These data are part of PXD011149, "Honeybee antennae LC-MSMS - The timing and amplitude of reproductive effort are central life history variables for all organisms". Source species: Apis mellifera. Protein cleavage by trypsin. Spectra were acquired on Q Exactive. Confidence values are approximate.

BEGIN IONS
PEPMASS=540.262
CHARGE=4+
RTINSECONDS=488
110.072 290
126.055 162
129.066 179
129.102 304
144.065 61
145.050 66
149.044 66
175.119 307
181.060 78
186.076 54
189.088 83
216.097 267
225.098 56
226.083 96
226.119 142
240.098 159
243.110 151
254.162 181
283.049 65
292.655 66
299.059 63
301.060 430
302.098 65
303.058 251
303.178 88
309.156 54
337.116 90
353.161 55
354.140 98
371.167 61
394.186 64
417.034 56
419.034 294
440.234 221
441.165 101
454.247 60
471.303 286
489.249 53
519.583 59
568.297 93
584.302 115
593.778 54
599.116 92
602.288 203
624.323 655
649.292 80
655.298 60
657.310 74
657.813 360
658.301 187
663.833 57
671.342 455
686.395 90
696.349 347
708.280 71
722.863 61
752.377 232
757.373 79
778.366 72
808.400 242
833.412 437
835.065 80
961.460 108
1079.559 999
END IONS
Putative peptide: SQQNQQLQNQQHQQHQR
Chance of being right: 99%
Elemental formula: C85H136N36O31; Theoretical neutral mass: 2157.0172 Da; Bond coverage: 10 of 16; Protein: Protein lethal(2)essential for life (724449, A0A7M7G737); Location: 213-229; Measured neutral mass: 2157.019 Da; Stretches of unproven order: S1-Q2, Q3-Q6, L7-Q8, N9-Q10
Peak identities: 833.412 (y6) | 657.813 (y10-17^2+) | 696.349 (y5) | 175.119 (y1) | 110.072 (imm. H) | 216.097 (b2) | 440.234 (y3) | 602.288 (y9^2+) | 961.460 (y7) | 441.165 (b4-17) | 568.297 (y4) | 303.178 (y2) | 778.366 (y12-17^2+) | 722.863 (y11^2+) | 371.167 (int(QQN)) | 593.778 (y9-17^2+)